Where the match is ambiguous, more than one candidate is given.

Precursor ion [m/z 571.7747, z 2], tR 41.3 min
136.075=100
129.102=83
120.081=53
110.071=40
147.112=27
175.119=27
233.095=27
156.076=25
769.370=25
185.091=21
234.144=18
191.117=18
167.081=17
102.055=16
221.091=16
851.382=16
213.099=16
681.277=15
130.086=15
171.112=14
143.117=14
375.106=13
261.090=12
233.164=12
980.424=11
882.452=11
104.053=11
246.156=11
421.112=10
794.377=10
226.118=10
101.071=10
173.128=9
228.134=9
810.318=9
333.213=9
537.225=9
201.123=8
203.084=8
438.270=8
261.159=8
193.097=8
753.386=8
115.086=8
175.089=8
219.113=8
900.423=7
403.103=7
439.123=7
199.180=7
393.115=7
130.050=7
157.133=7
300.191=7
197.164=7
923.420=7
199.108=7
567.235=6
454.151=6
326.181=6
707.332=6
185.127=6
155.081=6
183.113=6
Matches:
1. EMIGTDYVSK: 99%
PTMs: none
Mass error: +2.0 ppm
Bond coverage: 5 of 9
Protein: Probable ATP-dependent RNA helicase spindle-E (SpnE, L0CPW8)
Location: 46-55
Neutral mass: 1141.535 Da
Residues whose order the peaks leave open: E1-M2, G4-Y7
Ion assignments:
136.075=100 (imm. Y)
129.102=83 (y1-H2O)
120.081=53 (?)
110.071=40 (?)
147.112=27 (y1)
175.119=27 (?)
233.095=27 (a2)
156.076=25 (?)
769.370=25 (y7)
185.091=21 (?)
234.144=18 (y2)
191.117=18 (?)
167.081=17 (?)
102.055=16 (a1)
221.091=16 (?)
851.382=16 (?)
213.099=16 (?)
681.277=15 (?)
130.086=15 (y1-NH3)
171.112=14 (?)
143.117=14 (?)
375.106=13 (?)
261.090=12 (b2)
233.164=12 (?)
980.424=11 (?)
882.452=11 (y8)
104.053=11 (imm. M)
246.156=11 (?)
421.112=10 (?)
794.377=10 (?)
226.118=10 (?)
101.071=10 (?)
173.128=9 (?)
228.134=9 (?)
810.318=9 (?)
333.213=9 (y3)
537.225=9 (?)
201.123=8 (?)
203.084=8 (?)
438.270=8 (?)
261.159=8 (?)
193.097=8 (?)
753.386=8 (?)
115.086=8 (?)
175.089=8 (?)
219.113=8 (?)
900.423=7 (?)
403.103=7 (?)
439.123=7 (?)
199.180=7 (?)
393.115=7 (?)
130.050=7 (?)
157.133=7 (?)
300.191=7 (?)
197.164=7 (?)
923.420=7 (?)
199.108=7 (?)
567.235=6 (?)
454.151=6 (?)
326.181=6 (?)
707.332=6 (?)
185.127=6 (?)
155.081=6 (?)
183.113=6 (?)

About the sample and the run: Biological source: Drosophila melanogaster. The digest was prepared with trypsin. Acquired on Q Exactive with HCD.